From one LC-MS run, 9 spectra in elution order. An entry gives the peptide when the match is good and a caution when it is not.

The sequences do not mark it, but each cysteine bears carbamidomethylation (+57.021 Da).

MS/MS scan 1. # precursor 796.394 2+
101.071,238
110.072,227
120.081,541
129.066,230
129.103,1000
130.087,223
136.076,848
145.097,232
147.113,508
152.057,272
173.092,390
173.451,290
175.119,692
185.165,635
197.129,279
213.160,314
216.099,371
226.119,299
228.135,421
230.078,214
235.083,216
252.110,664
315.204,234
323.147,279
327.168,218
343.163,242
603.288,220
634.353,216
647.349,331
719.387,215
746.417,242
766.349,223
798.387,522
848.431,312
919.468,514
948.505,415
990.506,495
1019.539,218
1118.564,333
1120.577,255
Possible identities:
1) LNDETAIQTTADATK (prob. 90%)
Formula: C65H110N18O28
Peak annotations: 101.071 (Imm-Q), 129.103 (y1-H2O+), 130.087 (y1-NH3+), 147.113 (y1+), 228.135 (b2+), 343.163 (b3+), 948.505 (y9+), 1019.539 (y10+), 1120.577 (y11+)

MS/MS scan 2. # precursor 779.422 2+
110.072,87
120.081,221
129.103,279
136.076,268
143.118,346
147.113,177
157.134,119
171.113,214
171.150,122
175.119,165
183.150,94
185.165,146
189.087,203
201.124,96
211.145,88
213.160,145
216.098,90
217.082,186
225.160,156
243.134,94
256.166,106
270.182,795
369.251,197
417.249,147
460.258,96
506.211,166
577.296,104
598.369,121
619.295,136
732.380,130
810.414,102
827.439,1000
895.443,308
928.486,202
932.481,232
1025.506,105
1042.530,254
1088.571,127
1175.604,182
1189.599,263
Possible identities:
1) GIVVFNTPGANANGVK (prob. 99%)
Formula: C69H112N20O21
Peak annotations: 120.081 (Imm-F), 129.103 (y1-H2O+), 143.118 (a2+), 147.113 (y1+), 171.113 (b2+), 185.165 (int IV-CO), 213.160 (int IV), 216.098 (int NT), 270.182 (b3+), 369.251 (b4+), 417.249 (y4+), 460.258 (int VVFN), 810.414 (y9-NH3+), 827.439 (y9+), 928.486 (y10+), 1025.506 (y11-NH3+), 1042.530 (y11+), 1189.599 (y12+)
Probably mixed in: SEGNCIYLIDDEK/2 at m/z 778.35, with 217.082 (b2+), 506.211 (y4+), 619.295 (y5+), 732.380 (y6+), 895.443 (y7+)

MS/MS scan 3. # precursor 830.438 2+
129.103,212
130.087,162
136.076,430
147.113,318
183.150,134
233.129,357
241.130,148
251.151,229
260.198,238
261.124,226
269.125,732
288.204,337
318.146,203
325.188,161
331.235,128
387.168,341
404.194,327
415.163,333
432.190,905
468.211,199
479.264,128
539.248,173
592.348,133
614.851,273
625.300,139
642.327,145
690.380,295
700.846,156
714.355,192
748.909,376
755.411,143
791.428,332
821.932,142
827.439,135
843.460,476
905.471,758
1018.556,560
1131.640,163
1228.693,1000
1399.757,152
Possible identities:
1) YPGNPLLNTGSTNALK (prob. 99%)
Formula: C73H118N20O24
Peak annotations: 129.103 (y1-H2O+), 130.087 (y1-NH3+), 136.076 (Imm-Y), 147.113 (y1+), 233.129 (a2+), 260.198 (y2+), 261.124 (b2+), 269.125 (int PGN), 318.146 (b3+), 325.188 (int NPL), 331.235 (y3+), 404.194 (a4+), 415.163 (b4-NH3+), 432.190 (b4+), 479.264 (int PGNPL), 592.348 (int PGNPLL), 614.851 (y12++), 625.300 (b6-NH3+), 642.327 (b6+), 690.380 (y7+), 748.909 (y15++), 755.411 (b7+), 791.428 (y8+), 821.932 (prec-NH3++), 905.471 (y9+), 1018.556 (y10+), 1131.640 (y11+), 1228.693 (y12+), 1399.757 (y14+)

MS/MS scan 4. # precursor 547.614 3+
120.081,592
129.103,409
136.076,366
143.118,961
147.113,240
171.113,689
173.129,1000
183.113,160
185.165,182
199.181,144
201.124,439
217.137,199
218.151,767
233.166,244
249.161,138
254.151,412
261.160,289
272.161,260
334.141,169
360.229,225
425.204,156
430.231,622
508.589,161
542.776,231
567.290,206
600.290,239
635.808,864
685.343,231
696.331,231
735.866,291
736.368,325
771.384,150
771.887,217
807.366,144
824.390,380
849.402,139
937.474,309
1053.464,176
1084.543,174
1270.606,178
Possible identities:
1) VATVADFLQEHPDAK (prob. 99%)
Formula: C73H113N19O24
Peak annotations: 120.081 (Imm-F), 129.103 (y1-H2O+), 143.118 (a2+), 147.113 (y1+), 171.113 (b2+), 201.124 (y2-NH3+), 218.151 (y2+), 233.166 (int FL-CO), 254.151 (b3-H2O+), 261.160 (int FL), 272.161 (b3+), 334.141 (int ADF), 430.231 (y4+), 542.776 (y9++), 567.290 (y5+), 600.290 (y10++), 635.808 (y11++), 685.343 (y12++), 696.331 (y6+), 735.866 (y13++), 736.368 (y13++ isotope), 771.384 (y14++), 771.887 (y14++ isotope), 807.366 (y7-NH3+), 824.390 (y7+), 937.474 (y8+), 1084.543 (y9+), 1270.606 (y11+)

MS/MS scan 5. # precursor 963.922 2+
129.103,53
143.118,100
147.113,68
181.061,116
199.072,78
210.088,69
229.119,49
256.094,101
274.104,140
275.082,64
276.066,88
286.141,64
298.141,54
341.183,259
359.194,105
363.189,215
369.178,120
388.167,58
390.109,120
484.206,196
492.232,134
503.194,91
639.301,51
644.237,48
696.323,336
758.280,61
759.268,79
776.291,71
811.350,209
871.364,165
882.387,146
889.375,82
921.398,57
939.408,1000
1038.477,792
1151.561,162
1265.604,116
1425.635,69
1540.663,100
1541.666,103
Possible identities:
1) ESGIDCNIVGADGFESEK (prob. 99%)
Formula: C79H123N21O33S
Peak annotations: 129.103 (y1-H2O+), 147.113 (y1+), 199.072 (b2-H2O+), 229.119 (int ID), 256.094 (b3-H2O+), 274.104 (b3+), 275.082 (int CN), 276.066 (int DC), 286.141 (int GID), 363.189 (y3+), 369.178 (b4-H2O+), 388.167 (int CNI), 390.109 (int DCN), 484.206 (b5-H2O+), 492.232 (y4+), 503.194 (int IDCN), 639.301 (y5+), 644.237 (b6-H2O+), 696.323 (y6+), 758.280 (b7-H2O+), 759.268 (b7-NH3+), 776.291 (b7+), 811.350 (y7+), 871.364 (b8-H2O+), 882.387 (y8+), 889.375 (b8+), 921.398 (y9-H2O+), 939.408 (y9+), 1038.477 (y10+), 1151.561 (y11+), 1265.604 (y12+), 1425.635 (y13+), 1540.663 (y14+), 1541.666 (y14+ isotope)

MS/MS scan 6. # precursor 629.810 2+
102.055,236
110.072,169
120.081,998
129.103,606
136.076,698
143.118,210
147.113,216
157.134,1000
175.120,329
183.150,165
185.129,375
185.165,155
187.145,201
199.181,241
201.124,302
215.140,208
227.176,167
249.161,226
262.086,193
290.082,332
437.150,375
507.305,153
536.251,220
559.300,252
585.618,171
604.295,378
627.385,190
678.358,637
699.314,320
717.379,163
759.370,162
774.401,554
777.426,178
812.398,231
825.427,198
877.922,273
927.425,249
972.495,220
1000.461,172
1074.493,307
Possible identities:
1) AIFDIYCQTK (prob. 99%)
Formula: C57H87N13O17S
Peak annotations: 120.081 (Imm-F), 129.103 (y1-H2O+), 136.076 (Imm-Y), 147.113 (y1+), 157.134 (a2+), 185.129 (b2+), 536.251 (y4+), 699.314 (y5+), 812.398 (y6+), 927.425 (y7+), 1074.493 (y8+)

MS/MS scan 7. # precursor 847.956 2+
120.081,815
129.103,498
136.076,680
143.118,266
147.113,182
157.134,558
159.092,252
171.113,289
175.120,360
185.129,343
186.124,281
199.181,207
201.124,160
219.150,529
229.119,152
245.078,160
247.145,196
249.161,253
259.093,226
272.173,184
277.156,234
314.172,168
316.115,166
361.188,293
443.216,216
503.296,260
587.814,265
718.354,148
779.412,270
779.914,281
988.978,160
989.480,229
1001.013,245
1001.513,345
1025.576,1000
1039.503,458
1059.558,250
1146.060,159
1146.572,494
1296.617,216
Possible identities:
1) LLDEAQPGDNIGALLR (prob. 60%)
2) something unlisted (prob. 40%)
Peak annotations: 175.120 (y1+), 199.181 (a2+), 1025.576 (y10+)

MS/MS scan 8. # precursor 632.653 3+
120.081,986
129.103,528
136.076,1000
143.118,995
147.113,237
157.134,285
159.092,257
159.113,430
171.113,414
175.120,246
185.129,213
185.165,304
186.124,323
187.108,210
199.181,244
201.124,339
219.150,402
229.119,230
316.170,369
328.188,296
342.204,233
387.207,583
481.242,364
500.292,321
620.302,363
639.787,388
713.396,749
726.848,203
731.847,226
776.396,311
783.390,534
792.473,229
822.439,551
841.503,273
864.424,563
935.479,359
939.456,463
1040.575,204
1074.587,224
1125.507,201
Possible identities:
1) FLLHYNFPPFSTGEAR (prob. 90%)
Formula: C91H126N22O23
Peak annotations: 120.081 (Imm-F), 136.076 (Imm-Y), 175.120 (y1+), 481.242 (y9++), 620.302 (y6+), 864.424 (y8+), 935.479 (b7+)

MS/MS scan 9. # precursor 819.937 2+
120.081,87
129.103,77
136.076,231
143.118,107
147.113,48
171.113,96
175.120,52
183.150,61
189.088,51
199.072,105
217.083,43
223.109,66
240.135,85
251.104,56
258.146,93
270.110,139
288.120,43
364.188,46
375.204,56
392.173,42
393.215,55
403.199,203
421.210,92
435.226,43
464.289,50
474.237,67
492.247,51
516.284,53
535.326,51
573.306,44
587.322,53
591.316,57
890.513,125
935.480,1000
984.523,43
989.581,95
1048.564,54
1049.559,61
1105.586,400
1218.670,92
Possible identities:
1) AVSYIGIPLAYVGCR (prob. 99%)
Formula: C75H119N19O20S
Peak annotations: 136.076 (Imm-Y), 143.118 (a2+), 171.113 (b2+), 175.120 (y1+), 223.109 (int SY-CO), 240.135 (b3-H2O+), 251.104 (int SY), 258.146 (b3+), 364.188 (int SYI), 392.173 (y3+), 393.215 (a4+), 403.199 (b4-H2O+), 421.210 (b4+), 516.284 (b5-H2O+), 573.306 (b6-H2O+), 591.316 (b6+), 935.480 (y8+), 1048.564 (y9+), 1049.559 (y9+ isotope), 1105.586 (y10+), 1218.670 (y11+)

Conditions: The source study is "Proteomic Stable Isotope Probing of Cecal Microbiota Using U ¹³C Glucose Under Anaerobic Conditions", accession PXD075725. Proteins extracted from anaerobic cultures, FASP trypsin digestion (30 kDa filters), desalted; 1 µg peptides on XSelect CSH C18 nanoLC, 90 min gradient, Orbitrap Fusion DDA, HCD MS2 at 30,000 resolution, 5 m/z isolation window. Sample details: organism: mouse cecal microbiota; treatment: 100% U-13C glucose labelling; medium: deoxygenated M9 medium with 0.3 g/L sodium thioglycolate; setting: anaerobic incubation. The protease here was trypsin. Which instrument and fragmentation? Orbitrap Fusion Lumos and HCD.